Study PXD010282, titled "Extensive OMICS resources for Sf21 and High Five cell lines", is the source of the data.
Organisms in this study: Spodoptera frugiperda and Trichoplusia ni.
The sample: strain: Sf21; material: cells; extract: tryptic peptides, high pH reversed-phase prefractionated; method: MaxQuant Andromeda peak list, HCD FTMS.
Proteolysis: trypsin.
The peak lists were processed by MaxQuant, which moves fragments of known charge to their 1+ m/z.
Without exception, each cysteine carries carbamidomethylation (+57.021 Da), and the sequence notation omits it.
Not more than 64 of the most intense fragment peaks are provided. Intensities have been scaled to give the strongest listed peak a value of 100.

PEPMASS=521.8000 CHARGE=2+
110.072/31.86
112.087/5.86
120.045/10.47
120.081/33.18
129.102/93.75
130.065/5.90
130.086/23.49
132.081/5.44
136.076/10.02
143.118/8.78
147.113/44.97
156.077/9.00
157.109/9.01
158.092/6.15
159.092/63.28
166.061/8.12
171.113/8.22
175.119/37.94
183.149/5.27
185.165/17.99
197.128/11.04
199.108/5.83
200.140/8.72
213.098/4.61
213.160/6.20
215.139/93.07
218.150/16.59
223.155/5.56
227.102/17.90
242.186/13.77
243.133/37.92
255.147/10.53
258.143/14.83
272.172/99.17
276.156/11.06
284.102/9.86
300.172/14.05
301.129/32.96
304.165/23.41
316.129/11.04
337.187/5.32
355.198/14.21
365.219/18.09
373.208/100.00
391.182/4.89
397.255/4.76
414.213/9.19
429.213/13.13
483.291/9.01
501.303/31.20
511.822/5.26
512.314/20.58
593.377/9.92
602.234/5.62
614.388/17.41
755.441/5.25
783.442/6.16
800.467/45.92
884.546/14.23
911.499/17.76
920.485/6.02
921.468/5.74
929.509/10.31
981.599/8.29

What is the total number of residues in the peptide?
8 residues long.

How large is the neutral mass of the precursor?
1041.585 Da = 2 × (m/z − 1.00728).

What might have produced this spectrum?
LEWLKPEK
Estimated confidence: very strong, 99%
Other possibilities: none close

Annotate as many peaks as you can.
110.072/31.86 none
112.087/5.86 none
120.045/10.47 none
120.081/33.18 none
129.102/93.75 y1-H2O
130.065/5.90 none
130.086/23.49 y1-NH3
132.081/5.44 none
136.076/10.02 none
143.118/8.78 none
147.113/44.97 y1
156.077/9.00 none
157.109/9.01 none
158.092/6.15 none
159.092/63.28 imm W
166.061/8.12 none
171.113/8.22 none
175.119/37.94 none
183.149/5.27 none
185.165/17.99 none
197.128/11.04 none
199.108/5.83 PE-CO internal
200.140/8.72 none
213.098/4.61 none
213.160/6.20 none
215.139/93.07 a2
218.150/16.59 none
223.155/5.56 none
227.102/17.90 PE internal
242.186/13.77 LK internal
243.133/37.92 b2
255.147/10.53 none
258.143/14.83 y2-H2O
272.172/99.17 none
276.156/11.06 y2
284.102/9.86 none
300.172/14.05 WL internal
301.129/32.96 none
304.165/23.41 none
316.129/11.04 EW internal
337.187/5.32 none
355.198/14.21 y3-H2O
365.219/18.09 none
373.208/100.00 y3
391.182/4.89 none
397.255/4.76 none
414.213/9.19 none
429.213/13.13 b3
483.291/9.01 y4-H2O
501.303/31.20 y4
511.822/5.26 none
512.314/20.58 none
593.377/9.92 none
602.234/5.62 none
614.388/17.41 y5
755.441/5.25 none
783.442/6.16 y6-NH3
800.467/45.92 y6
884.546/14.23 none
911.499/17.76 y7-H2O
920.485/6.02 none
921.468/5.74 none
929.509/10.31 y7
981.599/8.29 none

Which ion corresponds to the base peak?
The peak at m/z 373.208 is assigned to y3, which represents the last 3 residues (PEK), charge 1+.

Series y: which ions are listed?
y1, y2, y3, y4, y5, y6 and y7.

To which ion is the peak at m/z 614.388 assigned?
At m/z 614.388 the ion is y5, which denotes the last 5 residues (LKPEK), charge 1+.